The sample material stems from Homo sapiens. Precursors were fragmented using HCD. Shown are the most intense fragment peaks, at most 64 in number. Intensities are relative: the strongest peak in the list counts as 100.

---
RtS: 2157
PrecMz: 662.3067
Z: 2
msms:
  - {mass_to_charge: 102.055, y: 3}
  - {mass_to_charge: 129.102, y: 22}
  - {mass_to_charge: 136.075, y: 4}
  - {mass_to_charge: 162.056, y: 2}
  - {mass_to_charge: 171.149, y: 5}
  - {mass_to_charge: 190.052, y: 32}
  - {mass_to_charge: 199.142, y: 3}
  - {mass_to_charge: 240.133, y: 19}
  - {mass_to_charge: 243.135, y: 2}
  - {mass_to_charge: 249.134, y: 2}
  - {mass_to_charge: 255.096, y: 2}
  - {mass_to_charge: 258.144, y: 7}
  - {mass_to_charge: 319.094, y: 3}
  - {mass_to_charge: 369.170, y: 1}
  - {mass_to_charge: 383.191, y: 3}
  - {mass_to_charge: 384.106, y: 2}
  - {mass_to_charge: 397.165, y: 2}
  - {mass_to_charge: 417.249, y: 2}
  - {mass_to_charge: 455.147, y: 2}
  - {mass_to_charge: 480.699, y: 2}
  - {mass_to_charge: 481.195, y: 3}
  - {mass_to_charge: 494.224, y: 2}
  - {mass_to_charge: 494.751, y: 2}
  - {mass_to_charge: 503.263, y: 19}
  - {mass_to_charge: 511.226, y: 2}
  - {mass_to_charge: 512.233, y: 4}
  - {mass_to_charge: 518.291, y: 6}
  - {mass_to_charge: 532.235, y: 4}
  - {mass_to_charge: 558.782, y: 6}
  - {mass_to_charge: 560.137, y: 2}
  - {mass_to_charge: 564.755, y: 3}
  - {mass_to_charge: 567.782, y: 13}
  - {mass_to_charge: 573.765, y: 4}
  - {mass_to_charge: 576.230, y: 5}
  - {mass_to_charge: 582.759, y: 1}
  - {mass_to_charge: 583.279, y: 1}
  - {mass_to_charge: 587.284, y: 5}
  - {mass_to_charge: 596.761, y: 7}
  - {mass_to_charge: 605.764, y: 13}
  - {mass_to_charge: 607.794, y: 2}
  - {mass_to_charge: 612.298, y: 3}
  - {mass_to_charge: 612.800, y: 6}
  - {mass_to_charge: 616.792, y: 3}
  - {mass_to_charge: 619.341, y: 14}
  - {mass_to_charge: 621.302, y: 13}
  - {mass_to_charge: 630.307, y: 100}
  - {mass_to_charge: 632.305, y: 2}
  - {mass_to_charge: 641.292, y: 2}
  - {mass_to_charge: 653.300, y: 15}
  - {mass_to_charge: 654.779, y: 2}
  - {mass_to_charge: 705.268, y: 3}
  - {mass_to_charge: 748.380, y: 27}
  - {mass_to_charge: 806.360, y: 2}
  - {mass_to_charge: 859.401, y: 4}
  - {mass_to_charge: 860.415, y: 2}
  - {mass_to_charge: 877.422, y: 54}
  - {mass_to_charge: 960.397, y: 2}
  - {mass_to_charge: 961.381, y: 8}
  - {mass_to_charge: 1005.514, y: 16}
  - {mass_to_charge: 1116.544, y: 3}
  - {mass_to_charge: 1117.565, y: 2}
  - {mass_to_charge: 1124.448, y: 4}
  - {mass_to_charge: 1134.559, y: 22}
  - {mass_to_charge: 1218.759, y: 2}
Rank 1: (ac)-M(ox)EKEETTREL
ID confidence: firm
PTMs: acetylation on the N-terminus and oxidation on M1
Calculated monoisotopic mass: 1322.6024 Da
Precursor error: -2.7 ppm
Intensity explained: 74%
Bond coverage: 8 of 9
Protein: Neuroblast differentiation-associated protein AHNAK (AHNAK, Q09666)
Residues: 1-10
Species: Homo sapiens
Observed mass: 1322.599 Da
Annotated peaks: {"y4": 518.29, "y5": 619.34, "y6": 748.38, "y7": 877.42, "y8": 1005.51, "y8^2+": 503.26, "y9": 1134.56, "y9^2+": 567.78, "b1": 190.05, "b2": 319.09, "b4": 576.23, "b5": 705.27, "b8^2+": 532.24, "b9^2+": 596.76, "y2-H2O": 243.14, "y8-NH3^2+": 494.75, "y9-H2O": 1116.54, "y9-H2O^2+": 558.78, "b2-CH4SO": 255.10, "b3-CH4SO": 383.19, "b4-CH4SO": 512.23, "a1": 162.06, "p-CH4SO^2+": 630.31, "p-H2O^2+": 653.30, "int. EK-H2O": 240.13, "int. EK": 258.14, "immonium E": 102.06}